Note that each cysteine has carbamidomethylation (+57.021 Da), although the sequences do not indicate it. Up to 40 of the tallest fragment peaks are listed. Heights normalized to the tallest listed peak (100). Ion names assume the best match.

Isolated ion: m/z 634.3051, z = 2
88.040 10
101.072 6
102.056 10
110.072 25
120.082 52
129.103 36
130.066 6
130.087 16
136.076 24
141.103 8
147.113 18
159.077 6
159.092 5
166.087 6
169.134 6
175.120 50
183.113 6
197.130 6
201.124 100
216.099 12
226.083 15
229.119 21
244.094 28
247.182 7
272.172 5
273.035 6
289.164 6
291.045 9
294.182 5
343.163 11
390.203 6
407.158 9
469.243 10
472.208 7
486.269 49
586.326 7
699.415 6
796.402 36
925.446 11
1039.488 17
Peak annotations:
m/z 175.120: y(1) +R
m/z 486.269: y(4) +PVD
m/z 796.402: y(6) +YF
m/z 925.446: y(7) +E
m/z 1039.488: y(8) +N
m/z 229.119: b(2) +DI
m/z 343.163: b(3) +N
m/z 472.208: b(4) +E
m/z 469.243: y(4)-NH3
m/z 88.040: a(1)
m/z 201.124: a(2)
m/z 169.134: internal PV-CO
m/z 197.130: internal PV
m/z 216.099: internal NE-CO
m/z 226.083: internal NE-H2O
m/z 244.094: internal NE
m/z 407.158: internal NEY
m/z 102.056: imm E
m/z 120.082: imm F
m/z 136.076: imm Y
Match: DINEYFPVDR
Certainty: firm
Not ruled out: n/a
Molecular formula: C57H82N14O19
Monoisotopic mass: 1266.5881 Da
Explained intensity: 71%
Backbone bonds with an ion: 5 of 9
Residues the ladder does not order: D1-I2, Y5-F6, P7-D9

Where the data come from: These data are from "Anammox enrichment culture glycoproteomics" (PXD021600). Organisms in this study: Candidatus Kuenenia stuttgartensis and Candidatus Brocadia sapporoensis. Digestion: trypsin. Run on Q Exactive, fragmented with HCD.